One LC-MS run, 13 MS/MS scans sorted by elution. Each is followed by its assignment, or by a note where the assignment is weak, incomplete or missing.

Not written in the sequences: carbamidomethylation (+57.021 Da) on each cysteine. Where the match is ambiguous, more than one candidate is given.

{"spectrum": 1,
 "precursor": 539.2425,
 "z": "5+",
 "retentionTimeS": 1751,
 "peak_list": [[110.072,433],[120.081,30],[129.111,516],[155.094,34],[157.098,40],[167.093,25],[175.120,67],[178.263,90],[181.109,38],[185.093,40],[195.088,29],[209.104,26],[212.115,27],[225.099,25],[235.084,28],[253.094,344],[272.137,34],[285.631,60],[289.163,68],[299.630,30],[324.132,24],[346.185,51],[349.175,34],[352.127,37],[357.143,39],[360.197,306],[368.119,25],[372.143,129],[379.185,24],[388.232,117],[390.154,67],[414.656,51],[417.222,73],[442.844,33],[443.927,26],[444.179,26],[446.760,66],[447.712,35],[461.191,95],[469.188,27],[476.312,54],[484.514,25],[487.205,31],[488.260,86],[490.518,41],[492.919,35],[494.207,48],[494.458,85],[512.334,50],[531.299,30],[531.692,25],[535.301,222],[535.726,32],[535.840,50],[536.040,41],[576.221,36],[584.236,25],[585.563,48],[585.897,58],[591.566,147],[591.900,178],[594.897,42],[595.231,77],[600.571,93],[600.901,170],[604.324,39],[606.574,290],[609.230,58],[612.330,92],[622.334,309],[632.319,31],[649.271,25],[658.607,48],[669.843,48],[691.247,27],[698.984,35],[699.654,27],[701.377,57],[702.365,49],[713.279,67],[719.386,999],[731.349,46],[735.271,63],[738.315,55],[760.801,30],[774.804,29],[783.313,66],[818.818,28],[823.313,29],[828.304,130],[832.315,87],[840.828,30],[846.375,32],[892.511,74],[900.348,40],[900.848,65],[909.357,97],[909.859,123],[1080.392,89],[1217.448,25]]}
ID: unassigned

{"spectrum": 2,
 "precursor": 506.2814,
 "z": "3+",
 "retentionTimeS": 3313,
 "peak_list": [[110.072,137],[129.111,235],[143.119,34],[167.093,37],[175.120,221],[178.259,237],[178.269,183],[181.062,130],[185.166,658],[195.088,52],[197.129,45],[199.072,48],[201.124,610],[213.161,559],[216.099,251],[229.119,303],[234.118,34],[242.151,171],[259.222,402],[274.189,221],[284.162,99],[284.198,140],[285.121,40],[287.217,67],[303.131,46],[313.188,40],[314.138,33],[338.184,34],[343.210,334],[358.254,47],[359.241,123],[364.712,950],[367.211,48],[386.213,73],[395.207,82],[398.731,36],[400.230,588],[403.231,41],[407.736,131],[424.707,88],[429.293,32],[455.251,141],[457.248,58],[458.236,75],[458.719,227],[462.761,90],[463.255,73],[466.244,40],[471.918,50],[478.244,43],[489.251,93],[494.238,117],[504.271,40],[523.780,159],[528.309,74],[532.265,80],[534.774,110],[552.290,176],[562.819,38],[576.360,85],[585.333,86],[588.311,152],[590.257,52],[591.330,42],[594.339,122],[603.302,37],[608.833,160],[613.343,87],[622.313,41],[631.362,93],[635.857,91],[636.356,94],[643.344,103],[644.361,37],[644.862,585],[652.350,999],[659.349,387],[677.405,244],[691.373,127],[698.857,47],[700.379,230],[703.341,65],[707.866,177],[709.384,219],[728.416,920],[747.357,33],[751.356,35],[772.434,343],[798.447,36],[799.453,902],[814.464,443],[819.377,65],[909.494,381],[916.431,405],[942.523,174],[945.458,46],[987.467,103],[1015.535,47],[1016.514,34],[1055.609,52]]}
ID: no peptide assigned

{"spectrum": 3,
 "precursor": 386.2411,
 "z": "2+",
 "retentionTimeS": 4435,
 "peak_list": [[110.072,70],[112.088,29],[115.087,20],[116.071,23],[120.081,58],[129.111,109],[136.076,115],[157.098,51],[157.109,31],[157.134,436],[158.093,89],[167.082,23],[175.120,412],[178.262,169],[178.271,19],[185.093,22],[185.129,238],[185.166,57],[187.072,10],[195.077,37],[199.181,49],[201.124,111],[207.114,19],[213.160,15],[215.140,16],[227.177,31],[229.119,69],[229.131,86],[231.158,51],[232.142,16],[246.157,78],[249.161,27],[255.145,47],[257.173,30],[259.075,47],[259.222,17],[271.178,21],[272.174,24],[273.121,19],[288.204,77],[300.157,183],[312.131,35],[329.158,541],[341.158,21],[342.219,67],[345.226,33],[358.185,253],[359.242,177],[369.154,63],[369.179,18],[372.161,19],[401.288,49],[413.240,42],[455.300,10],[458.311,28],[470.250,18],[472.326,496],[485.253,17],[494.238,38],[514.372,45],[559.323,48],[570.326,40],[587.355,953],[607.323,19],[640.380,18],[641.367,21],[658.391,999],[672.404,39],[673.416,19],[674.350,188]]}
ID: IADILAR
Certainty: strong, 90%
Annotation: y6 658.391, y5 587.355, y4 472.326, a2 157.134, y1 175.120, b2 185.129, b3 300.157, y3 359.242, internal DI-CO 201.124, y1-NH3 158.093, y2-NH3 229.131, y2 246.157, internal DI 229.119, y3-NH3 342.219, internal IL-CO 199.181, b4 413.240, y5-NH3 570.326, y1-H2O 157.109, internal IL 227.177, R-NH3 immonium 112.088, y6-NH3 641.367, y6-H2O 640.380, y4-NH3 455.300, internal AD 187.072

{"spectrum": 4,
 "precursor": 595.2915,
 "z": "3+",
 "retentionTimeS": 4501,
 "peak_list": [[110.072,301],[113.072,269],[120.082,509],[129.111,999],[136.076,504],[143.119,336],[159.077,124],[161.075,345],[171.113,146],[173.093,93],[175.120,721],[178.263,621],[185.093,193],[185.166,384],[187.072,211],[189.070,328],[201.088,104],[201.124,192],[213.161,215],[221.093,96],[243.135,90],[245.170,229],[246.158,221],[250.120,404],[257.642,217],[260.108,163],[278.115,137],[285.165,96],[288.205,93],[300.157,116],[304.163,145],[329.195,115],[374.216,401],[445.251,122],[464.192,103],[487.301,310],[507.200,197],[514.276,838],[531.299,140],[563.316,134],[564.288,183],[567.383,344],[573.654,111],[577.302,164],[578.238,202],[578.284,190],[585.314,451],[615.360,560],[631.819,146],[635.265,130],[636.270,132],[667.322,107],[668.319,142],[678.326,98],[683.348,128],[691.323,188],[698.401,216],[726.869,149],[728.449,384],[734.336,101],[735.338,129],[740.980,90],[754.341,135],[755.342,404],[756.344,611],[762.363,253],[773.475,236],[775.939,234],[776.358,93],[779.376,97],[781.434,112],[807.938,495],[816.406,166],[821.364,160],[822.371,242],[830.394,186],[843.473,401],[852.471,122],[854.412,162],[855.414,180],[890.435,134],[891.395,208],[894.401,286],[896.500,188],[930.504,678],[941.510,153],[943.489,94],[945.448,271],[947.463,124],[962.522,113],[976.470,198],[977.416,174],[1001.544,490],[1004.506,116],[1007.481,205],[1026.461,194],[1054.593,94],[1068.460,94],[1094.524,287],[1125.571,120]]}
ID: unknown

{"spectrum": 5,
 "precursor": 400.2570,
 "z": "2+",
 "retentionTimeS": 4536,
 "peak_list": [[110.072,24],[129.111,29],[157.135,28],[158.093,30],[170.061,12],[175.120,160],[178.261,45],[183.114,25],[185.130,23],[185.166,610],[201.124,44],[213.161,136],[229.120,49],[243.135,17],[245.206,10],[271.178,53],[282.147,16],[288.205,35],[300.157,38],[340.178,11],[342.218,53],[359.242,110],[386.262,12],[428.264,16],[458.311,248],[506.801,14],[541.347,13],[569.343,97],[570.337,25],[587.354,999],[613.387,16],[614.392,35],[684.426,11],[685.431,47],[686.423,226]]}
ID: LVEVALR
Certainty: strong, 95%
Annotation: y5 587.354, a2 185.166, y4 458.311, y6 686.423, y1 175.120, b2 213.161, y3 359.242, y5-H2O 569.343, y3-NH3 342.218, y2-NH3 271.178, internal VE 229.120, internal VE-CO 201.124, internal EVA 300.157, y2 288.205, y1-NH3 158.093, internal AL-CO 157.135, internal AL 185.130, internal EVA-H2O 282.147

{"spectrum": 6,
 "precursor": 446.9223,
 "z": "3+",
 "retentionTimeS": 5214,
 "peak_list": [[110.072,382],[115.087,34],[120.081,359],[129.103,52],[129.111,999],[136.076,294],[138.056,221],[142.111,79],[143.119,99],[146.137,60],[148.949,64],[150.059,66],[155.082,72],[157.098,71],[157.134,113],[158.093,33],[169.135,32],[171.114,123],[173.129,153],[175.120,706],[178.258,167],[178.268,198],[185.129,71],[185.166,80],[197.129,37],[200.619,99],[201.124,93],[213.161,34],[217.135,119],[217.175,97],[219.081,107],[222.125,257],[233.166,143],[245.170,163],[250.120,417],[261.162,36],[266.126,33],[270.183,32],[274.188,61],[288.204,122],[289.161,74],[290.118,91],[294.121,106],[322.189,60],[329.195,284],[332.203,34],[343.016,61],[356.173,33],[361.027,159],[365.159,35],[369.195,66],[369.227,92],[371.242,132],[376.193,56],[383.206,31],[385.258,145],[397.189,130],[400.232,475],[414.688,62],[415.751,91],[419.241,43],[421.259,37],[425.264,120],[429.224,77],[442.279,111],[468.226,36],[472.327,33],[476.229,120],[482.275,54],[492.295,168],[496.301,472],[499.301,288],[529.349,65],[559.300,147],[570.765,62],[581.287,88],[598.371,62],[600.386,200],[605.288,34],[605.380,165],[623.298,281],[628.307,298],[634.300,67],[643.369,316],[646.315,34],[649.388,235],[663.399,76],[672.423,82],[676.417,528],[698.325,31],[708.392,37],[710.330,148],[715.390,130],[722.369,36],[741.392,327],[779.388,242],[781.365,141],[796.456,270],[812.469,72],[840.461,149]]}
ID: ARDGLDLVVPQR
Certainty: moderate, 75%
Annotation: y1 175.120, y3 400.232, b7 741.392, b6 628.307, y4 499.301, b8 840.461, y3²⁺ 200.619, a8 812.469, y5 598.371, y4-NH3 482.275, y1-NH3 158.093, y3-NH3 383.206
Likely also present: AM[+15.9949]ALAFVR [z=2] - b2 219.081, y2 274.188, b3 290.118, y3 421.259, y4 492.295, y5 605.380, y6 676.417

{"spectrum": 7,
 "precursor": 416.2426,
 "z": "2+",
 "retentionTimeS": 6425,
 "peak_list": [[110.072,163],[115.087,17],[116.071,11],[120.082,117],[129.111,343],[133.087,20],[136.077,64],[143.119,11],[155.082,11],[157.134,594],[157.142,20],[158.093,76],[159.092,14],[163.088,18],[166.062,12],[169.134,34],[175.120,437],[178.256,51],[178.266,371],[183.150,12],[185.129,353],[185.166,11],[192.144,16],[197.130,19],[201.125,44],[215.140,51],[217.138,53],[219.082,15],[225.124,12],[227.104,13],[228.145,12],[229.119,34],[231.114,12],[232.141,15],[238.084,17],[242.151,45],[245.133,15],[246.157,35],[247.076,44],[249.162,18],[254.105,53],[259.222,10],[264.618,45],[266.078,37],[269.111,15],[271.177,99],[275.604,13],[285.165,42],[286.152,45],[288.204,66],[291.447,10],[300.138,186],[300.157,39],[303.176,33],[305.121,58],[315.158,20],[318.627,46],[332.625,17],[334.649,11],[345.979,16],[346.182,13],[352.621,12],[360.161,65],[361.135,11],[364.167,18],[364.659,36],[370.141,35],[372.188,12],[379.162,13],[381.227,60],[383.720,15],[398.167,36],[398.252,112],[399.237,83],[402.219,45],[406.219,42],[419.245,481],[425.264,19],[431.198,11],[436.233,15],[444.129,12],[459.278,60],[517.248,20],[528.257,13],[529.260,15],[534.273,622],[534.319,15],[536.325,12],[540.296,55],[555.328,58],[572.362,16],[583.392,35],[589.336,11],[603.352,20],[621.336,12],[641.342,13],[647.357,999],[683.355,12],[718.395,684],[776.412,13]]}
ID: LAIDMLR
Certainty: strong, 85%
Other candidates: LALDMLR (very weak, 10%)
I/L variants: identical fragment masses.
Annotation (top candidate): y5 647.357, y6 718.395, y4 534.273, a2 157.134, y3 419.245, y1 175.120, b2 185.129, y2-NH3 271.177, y1-NH3 158.093, y2 288.204, internal IDM 360.161, internal ML-CO 217.138, y3-NH3 402.219, internal DM 247.076, internal ID-CO 201.125, internal AID 300.157, internal ID 229.119, y4-NH3 517.248, internal ML 245.133, internal DM-CO 219.082, internal AIDM 431.198

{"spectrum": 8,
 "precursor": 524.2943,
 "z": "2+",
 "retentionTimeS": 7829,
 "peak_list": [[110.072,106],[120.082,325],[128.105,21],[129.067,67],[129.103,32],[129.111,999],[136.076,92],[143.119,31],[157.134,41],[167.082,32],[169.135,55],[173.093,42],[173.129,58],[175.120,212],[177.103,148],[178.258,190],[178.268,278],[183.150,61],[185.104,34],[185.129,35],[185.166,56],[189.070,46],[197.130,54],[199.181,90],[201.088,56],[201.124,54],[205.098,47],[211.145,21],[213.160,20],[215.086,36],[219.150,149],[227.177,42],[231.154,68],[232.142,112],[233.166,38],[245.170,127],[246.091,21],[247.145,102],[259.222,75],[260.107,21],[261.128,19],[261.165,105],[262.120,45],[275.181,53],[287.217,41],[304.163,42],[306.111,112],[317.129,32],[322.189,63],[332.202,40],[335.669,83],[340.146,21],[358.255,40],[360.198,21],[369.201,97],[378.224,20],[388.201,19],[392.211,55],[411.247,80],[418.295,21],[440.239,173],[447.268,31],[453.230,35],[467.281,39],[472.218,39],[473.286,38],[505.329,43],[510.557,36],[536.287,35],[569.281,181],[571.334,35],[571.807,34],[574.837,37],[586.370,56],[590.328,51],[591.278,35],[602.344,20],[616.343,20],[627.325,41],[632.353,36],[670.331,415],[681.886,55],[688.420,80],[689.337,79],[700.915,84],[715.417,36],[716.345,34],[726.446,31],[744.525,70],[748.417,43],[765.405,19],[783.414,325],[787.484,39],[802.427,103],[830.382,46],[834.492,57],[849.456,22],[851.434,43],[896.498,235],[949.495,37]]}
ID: no confident match

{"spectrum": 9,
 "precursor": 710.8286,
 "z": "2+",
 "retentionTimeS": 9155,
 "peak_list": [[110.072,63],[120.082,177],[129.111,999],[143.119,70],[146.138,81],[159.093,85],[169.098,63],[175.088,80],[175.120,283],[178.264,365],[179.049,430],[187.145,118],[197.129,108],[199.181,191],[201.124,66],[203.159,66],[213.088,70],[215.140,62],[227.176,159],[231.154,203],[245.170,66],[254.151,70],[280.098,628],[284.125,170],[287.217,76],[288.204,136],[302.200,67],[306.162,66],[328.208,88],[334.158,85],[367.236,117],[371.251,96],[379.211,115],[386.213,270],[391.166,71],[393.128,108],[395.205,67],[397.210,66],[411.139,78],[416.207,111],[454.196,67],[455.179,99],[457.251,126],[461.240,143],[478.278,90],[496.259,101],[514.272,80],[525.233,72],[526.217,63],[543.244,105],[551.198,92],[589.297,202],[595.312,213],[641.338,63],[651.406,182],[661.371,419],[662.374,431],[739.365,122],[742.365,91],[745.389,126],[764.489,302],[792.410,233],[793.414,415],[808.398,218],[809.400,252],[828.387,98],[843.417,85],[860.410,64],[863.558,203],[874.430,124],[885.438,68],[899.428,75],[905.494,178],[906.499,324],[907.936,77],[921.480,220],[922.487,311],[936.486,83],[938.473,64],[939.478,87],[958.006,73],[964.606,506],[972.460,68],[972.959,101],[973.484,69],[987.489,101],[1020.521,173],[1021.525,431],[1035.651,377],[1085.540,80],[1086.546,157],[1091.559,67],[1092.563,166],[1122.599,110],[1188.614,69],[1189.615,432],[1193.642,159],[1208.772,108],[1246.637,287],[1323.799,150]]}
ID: QLDDAPVISAMTC
Certainty: strong, 90%
Annotation: y2 280.098, y1 179.049, b9-H2O 921.480, b7 739.365, y3-H2O 393.128, b5 543.244, b4-NH3 455.179, y5-H2O 551.198, b9 939.478, y3 411.139, b5-H2O 525.233, b4-H2O 454.196, y8-H2O 860.410, b5-NH3 526.217

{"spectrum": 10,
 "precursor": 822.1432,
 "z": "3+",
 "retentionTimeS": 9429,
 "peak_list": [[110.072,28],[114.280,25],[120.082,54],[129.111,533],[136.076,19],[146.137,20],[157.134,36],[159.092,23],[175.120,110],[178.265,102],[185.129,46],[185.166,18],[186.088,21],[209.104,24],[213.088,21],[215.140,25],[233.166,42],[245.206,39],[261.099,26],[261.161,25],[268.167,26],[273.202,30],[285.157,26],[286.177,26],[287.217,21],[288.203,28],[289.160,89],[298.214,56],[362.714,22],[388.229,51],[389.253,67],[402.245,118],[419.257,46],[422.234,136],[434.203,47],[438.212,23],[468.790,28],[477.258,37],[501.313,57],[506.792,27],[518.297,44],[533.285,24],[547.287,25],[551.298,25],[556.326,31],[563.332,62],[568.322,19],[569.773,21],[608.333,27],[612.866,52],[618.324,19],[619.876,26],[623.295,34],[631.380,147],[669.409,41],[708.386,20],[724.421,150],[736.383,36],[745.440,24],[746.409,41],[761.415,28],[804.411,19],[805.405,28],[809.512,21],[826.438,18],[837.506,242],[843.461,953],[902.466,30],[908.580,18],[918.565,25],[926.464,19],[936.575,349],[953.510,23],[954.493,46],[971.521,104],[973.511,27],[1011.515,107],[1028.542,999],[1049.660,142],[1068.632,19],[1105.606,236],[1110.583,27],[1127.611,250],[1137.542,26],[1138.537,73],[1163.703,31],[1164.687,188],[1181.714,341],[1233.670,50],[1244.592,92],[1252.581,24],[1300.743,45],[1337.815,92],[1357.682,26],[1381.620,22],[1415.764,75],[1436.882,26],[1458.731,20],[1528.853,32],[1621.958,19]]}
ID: unknown

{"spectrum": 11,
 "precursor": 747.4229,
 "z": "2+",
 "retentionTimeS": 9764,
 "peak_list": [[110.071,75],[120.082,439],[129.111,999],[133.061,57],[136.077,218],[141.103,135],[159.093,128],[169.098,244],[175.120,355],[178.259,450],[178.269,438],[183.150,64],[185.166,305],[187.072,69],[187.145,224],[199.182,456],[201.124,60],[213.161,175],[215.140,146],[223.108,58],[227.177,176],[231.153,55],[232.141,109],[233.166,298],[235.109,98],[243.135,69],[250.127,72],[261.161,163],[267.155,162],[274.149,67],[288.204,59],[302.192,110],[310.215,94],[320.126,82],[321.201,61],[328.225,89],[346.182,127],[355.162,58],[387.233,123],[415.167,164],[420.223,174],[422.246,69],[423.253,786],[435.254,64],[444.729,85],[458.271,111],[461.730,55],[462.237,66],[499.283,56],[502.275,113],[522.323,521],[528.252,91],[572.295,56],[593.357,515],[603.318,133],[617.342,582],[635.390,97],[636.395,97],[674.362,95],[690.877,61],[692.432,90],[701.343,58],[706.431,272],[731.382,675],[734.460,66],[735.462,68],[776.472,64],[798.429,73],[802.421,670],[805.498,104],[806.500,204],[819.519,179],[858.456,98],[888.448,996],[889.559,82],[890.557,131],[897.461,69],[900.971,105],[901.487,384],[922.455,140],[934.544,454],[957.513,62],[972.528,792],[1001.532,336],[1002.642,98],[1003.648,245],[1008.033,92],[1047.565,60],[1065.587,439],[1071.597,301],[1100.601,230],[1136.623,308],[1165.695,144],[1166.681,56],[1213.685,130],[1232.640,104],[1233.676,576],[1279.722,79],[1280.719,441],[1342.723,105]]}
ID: no reliable match
Part of the spectrum fits: LITIEDTLELVIPHENHVR [z=3] - y1 175.120, b2 227.177, b3 328.225, y7 888.448, y8 1001.532, y9 1100.601, y10 1213.685, y11 1342.723

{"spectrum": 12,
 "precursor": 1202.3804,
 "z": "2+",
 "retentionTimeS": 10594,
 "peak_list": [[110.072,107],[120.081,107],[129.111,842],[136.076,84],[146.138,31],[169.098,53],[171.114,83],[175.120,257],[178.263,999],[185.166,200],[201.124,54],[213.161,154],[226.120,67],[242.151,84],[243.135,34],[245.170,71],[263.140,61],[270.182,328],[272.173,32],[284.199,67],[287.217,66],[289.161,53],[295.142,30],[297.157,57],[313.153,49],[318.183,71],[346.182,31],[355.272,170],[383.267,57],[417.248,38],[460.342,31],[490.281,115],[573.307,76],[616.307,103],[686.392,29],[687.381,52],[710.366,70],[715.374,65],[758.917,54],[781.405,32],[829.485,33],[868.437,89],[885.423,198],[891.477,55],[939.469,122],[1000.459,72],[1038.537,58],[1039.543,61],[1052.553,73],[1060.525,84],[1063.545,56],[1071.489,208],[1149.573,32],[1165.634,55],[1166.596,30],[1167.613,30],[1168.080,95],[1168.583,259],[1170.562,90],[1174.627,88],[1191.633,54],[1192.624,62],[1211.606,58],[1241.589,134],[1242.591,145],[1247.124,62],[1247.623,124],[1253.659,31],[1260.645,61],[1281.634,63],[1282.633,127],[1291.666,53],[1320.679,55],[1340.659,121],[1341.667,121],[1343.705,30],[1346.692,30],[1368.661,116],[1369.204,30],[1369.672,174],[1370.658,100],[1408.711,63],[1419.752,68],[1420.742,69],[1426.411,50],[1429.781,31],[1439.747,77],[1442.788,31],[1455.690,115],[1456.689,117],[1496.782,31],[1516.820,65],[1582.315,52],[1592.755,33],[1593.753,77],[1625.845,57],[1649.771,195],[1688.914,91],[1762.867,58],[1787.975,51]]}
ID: no reliable match

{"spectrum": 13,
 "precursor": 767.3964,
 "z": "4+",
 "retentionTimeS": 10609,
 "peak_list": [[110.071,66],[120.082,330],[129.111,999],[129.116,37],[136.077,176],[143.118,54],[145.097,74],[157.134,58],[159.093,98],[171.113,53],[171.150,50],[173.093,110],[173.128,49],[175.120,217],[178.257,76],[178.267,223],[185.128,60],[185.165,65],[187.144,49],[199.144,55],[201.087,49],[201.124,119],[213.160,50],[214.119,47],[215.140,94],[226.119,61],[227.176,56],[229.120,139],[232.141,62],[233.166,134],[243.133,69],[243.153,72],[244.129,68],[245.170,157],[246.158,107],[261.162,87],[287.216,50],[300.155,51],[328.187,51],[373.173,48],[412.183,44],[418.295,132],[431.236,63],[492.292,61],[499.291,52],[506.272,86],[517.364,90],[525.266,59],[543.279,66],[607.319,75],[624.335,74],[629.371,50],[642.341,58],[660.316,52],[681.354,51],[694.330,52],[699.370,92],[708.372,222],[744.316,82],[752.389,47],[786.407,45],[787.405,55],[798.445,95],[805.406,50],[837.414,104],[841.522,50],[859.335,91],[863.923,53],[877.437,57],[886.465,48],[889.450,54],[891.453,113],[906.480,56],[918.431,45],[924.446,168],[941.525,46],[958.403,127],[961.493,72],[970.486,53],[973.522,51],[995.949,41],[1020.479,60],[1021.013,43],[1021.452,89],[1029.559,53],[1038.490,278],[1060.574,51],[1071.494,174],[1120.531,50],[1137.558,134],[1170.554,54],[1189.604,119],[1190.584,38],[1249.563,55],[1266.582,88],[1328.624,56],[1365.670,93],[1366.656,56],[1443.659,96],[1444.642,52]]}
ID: unassigned

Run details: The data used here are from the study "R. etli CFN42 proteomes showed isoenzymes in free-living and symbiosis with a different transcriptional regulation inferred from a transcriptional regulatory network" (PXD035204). Species of origin: Rhizobium etli CFN 42. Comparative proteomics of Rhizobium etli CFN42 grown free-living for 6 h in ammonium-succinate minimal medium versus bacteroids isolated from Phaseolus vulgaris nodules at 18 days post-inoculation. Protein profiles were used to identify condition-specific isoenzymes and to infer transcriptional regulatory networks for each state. The sample: strain: CFN42; material: bacteroids from root nodules; setting: symbiosis with Phaseolus vulgaris; time: 18 days post-inoculation. The proteins underwent trypsin digestion. The mass spectrometer used was LTQ, with HCD as the fragmentation method.